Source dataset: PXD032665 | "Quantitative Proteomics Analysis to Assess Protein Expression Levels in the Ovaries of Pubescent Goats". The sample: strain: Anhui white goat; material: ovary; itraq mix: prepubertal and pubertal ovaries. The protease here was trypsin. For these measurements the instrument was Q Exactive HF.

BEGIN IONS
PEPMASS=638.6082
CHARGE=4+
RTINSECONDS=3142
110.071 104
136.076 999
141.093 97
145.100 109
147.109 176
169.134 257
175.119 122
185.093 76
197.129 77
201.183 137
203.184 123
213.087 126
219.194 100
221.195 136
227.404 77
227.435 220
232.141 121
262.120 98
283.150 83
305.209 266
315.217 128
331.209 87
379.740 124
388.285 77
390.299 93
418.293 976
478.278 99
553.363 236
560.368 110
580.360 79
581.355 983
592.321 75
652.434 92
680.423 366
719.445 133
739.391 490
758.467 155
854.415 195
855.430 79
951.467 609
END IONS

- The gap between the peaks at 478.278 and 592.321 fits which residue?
  The residue mass of asparagine (N) is 114.043, which matches the gap of 114.043.

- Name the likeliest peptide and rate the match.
  (+304.21)-LYVPVK(+304.21)EYPDFNFVGR 99%

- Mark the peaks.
  136.076: immonium Y, 169.134: internal VP-CO, 175.119: y(1), 185.093: internal PD-CO, 197.129: internal VP, 213.087: internal PD, 232.141: y(2), 262.120: internal FN, 331.209: y(3), 390.299: a(1), 418.293: b(1), 478.278: y(4), 553.363: a(2), 581.355: b(2), 592.321: y(5), 652.434: a(3), 680.423: b(3), 719.445: b(7)++, 739.391: y(6), 758.467: internal PVK(+304.21)E, 854.415: y(7), 951.467: y(8)